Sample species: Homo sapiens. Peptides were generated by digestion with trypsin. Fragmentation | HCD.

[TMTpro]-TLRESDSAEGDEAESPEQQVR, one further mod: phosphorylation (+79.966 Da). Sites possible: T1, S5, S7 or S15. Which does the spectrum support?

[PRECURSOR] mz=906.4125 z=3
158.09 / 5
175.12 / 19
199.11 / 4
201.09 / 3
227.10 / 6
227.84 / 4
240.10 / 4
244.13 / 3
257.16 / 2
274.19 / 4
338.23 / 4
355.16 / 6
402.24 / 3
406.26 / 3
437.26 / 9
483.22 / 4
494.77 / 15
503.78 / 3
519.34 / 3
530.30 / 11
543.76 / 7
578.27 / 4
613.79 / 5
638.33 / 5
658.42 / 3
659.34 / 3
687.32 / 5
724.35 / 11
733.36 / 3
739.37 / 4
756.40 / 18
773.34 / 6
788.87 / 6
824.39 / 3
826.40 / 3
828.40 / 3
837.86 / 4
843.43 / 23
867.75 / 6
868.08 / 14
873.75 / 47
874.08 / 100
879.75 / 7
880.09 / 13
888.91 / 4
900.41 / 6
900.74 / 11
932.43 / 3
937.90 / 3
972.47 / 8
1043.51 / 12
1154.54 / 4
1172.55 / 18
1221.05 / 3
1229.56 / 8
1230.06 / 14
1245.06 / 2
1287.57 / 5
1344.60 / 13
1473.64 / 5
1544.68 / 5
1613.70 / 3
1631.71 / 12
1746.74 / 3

Evidence: b6 2+ at 543.76, y15 at 1631.71 and y16 at 1746.74. Fits S5. Does not fit S7. S5 fits b3 2+ at 338.23, b1 at 406.26 and b2 at 519.34; the alternative, T1, fails to. What is seen for y7 at 843.43, y10 at 1172.55 and y12 at 1344.60 fits S5 and does not fit S15. Assigned site S5: [TMTpro]-TLRES[Phospho]DSAEGDEAESPEQQVR.

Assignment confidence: confident, 99%
Labelled peaks: 874.08 is parent-H3PO4 3+ iso1; 873.75 is parent-H3PO4 3+; 843.43 is y7; 175.12 is y1; 1172.55 is y10; 756.40 is y6; 494.77 is b6-H3PO4 2+; 1344.60 is y12; 1043.51 is y9; 1631.71 is y15; 724.35 is b11-H3PO4 2+; 900.74 is parent-NH3 3+; 530.30 is y4; 437.26 is b5-H3PO4 2+; 972.47 is y8; 543.76 is b6 2+; 355.16 is internal PEQ; 773.34 is b11 2+; 788.87 is b12-H3PO4 2+; 900.41 is parent-H2O 3+; 227.10 is internal PE; 1473.64 is y13; 1287.57 is y11; 158.09 is y1-NH3; 638.33 is b9-H3PO4 2+; 687.32 is b9 2+; 613.79 is b8-H2O 2+; 1544.68 is y14; 1154.54 is y10-H2O; 888.91 is b14-H3PO4 2+; 199.11 is internal PE-CO; 578.27 is b7-H2O 2+; 338.23 is b3 2+; 274.19 is y2; 739.37 is y6-NH3; 837.86 is b12 2+; 483.22 is internal PEQQ; 658.42 is b3-NH3; 937.90 is b14 2+; 519.34 is b2; 824.39 is b13-H3PO4 2+; 402.24 is y3; 406.26 is b1; 1746.74 is y16; 932.43 is b15-H3PO4 2+; 826.40 is y7-NH3; 1613.70 is y15-H2O; 659.34 is y5; 201.09 is internal AE; 257.16 is y2-NH3